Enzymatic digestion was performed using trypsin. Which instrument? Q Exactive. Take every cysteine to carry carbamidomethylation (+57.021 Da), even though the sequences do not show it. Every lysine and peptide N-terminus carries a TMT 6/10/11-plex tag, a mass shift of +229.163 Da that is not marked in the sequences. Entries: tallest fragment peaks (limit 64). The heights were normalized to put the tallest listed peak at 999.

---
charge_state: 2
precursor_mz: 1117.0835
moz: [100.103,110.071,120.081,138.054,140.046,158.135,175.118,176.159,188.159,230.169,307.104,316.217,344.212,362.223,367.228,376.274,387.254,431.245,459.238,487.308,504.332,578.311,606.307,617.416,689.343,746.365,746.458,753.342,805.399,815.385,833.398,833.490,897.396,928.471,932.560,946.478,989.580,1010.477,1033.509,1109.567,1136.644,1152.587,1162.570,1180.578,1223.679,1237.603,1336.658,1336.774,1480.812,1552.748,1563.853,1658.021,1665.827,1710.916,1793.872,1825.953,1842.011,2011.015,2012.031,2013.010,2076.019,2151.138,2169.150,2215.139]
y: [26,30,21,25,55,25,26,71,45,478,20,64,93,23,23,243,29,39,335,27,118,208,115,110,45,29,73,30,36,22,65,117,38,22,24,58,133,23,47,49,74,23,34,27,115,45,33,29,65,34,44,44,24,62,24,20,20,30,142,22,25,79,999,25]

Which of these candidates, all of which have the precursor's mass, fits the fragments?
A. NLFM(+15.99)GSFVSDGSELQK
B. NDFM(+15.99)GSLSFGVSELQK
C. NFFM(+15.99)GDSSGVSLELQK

B = NDFM(+15.99)GSLSFGVSELQK. Matching the b and y ions to the spectrum gives 6 for A, 17 for B and 5 for C.

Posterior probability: 99%
Interpreted peaks:
y1 376.274
y2 504.332
y3 617.416
y4 746.458
y5 833.490
y6 932.560
y7 989.580
y8 1136.644
y9 1223.679
y10 1336.774
y12 1480.812
b1 344.212
b2 459.238
b3 606.307
b4 753.342
b6 897.396
b7 1010.477
y2-NH3 487.308
y13-CH4SO 1563.853
y14-CH4SO 1710.916
y15-CH4SO 1825.953
b4-CH4SO 689.343
b5-CH4SO 746.365
b6-CH4SO 833.398
b7-CH4SO 946.478
b8-CH4SO 1033.509
b9-CH4SO 1180.578
b10-CH4SO 1237.603
b13-CH4SO 1552.748
b14-CH4SO 1665.827
a1 316.217
a2 431.245
a3 578.311
imm F 120.081
intact tag 230.169